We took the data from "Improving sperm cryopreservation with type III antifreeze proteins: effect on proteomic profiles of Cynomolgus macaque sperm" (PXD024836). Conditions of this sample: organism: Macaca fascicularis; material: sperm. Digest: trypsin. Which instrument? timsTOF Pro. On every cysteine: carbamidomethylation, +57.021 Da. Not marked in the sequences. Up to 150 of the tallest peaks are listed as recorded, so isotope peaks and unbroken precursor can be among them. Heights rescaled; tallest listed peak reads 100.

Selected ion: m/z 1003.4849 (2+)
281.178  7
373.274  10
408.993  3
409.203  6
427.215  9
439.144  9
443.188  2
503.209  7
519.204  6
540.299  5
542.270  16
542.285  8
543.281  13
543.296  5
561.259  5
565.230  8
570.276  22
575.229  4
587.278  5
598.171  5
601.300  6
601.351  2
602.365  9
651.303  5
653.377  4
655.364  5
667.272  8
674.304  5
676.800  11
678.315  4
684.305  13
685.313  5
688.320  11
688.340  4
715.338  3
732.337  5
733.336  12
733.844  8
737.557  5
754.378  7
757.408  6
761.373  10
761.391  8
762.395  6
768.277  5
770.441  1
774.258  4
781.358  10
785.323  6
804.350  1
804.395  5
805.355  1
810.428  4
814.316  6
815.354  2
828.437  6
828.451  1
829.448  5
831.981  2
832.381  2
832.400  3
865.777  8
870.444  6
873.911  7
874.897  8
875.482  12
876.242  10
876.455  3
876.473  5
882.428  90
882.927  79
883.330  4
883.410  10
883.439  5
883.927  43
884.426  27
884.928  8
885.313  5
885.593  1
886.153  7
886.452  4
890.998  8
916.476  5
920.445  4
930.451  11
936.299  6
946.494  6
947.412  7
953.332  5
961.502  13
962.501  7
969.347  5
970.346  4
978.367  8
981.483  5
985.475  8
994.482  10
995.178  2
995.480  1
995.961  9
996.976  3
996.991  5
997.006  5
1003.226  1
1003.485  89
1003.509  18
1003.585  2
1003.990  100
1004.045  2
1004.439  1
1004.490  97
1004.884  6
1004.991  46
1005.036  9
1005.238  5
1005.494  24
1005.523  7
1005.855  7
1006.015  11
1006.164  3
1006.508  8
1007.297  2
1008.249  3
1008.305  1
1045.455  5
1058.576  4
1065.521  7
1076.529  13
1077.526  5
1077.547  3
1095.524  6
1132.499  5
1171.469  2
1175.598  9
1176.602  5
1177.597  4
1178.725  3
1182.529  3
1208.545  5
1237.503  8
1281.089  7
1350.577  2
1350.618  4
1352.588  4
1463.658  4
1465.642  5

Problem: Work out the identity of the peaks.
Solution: 373.274 (y3), 601.351 (y5), 761.391 (y6), 961.502 (y8), 1076.529 (y9), 1175.598 (y10), 882.428 (y15(2+)), 570.276 (b5), 684.305 (b6), 930.451 (b8), 1132.499 (b10), 873.911 (y15-NH3(2+)), 994.482 (precursor-H2O(2+)), 1003.485 (precursor(2+)), 688.320 (int(PTENFV)), 685.313 (b6 isotope), 762.395 (y6 isotope), 882.927 (y15(2+) isotope), 962.501 (y8 isotope), 1003.990 (precursor(2+) isotope), 1004.490 (precursor(2+) 2nd isotope), 1004.991 (precursor(2+) 3rd isotope), 1077.526 (y9 isotope), 1176.602 (y10 isotope), 1177.597 (y10 2nd isotope)

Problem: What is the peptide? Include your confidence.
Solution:
- LEPTENFVDSICNNILK, 0.99